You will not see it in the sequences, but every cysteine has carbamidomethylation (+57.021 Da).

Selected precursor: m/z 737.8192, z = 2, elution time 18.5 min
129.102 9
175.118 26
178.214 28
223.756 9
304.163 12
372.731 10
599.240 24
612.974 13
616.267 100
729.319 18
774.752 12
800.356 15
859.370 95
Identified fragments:
- 175.12: y1
- 304.16: y2
- 599.24: b5-NH3
- 616.27: b5
- 800.36: b7
- 859.37: y7
Suggested sequence: RQSEDPSCPNER
Confidence: 90%
Mods: only the fixed ones | Precursor error: -1.9 ppm | Intensity explained: 74% | From protein: Anoctamin-6 (ANO6, Q4KMQ2) | Order not shown by the fragments: R1-D5, P6-S7, C8-N10

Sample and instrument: Sample organism: Homo sapiens. Proteolysis: trypsin. Instrument of acquisition: Orbitrap Fusion Lumos.